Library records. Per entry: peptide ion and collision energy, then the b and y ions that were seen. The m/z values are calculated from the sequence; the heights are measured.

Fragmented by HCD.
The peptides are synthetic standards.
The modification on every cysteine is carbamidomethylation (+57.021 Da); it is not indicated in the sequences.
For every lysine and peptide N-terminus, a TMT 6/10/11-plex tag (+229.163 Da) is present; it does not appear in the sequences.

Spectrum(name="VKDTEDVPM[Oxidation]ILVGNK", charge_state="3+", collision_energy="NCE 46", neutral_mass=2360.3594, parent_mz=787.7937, mz_values=np.array([1245.709, 1146.641, 1031.614, 902.571, 872.577, 801.523, 759.493, 686.497, 671.885, 646.409, 623.358, 573.824, 547.340, 516.310, 490.319, 451.789, 401.265, 376.276, 343.752, 329.239]), intensity_values=np.array([2, 23, 3, 1, 3, 9, 11, 3, 7, 25, 12, 100, 42, 10, 9, 4, 29, 18, 2, 8]), annotation=["b7+", "b6+", "b5+", "b4+", "y6+", "b3+", "y5+", "b2+", "b8++", "y4+", "b7++", "b6++", "y3+", "b5++", "y2+", "b4++", "b3++", "y1+", "b2++", "b1+"])

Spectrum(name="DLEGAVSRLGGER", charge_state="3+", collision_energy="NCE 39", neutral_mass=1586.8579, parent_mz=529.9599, mz_values=np.array([901.483, 814.451, 715.382, 707.380, 687.390, 644.345, 642.859, 622.341, 614.348, 587.324, 585.838, 565.799, 531.289, 529.296, 501.278, 458.281, 437.249, 418.204, 387.714, 361.183, 345.197, 344.198, 304.162, 175.119]), intensity_values=np.array([4, 14, 100, 53, 17, 59, 12, 66, 5, 28, 3, 8, 44, 43, 55, 25, 4, 35, 5, 3, 27, 6, 2, 69]), annotation=["b7+", "b6+", "b5+", "b12++", "y6+", "b4+", "b11++", "y12++", "b10++", "b3+", "b9++", "y11++", "y5+", "b8++", "y10++", "b2+", "y8++", "y4+", "y7++", "y3+", "b1+", "y6++", "y2+", "y1+"])

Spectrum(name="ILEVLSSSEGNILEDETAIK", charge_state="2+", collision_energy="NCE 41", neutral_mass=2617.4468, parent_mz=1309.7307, mz_values=np.array([1358.736, 1187.672, 1147.641, 1058.630, 1034.557, 971.597, 905.514, 884.565, 797.533, 790.487, 684.449, 661.445, 585.381, 560.397, 489.360, 456.338, 376.276, 343.254]), intensity_values=np.array([3, 2, 2, 1, 3, 2, 6, 9, 20, 11, 42, 11, 100, 14, 18, 36, 47, 58]), annotation=["b11+", "b9+", "y8+", "b8+", "y7+", "b7+", "y6+", "b6+", "b5+", "y5+", "b4+", "y4+", "b3+", "y3+", "y2+", "b2+", "y1+", "b1+"])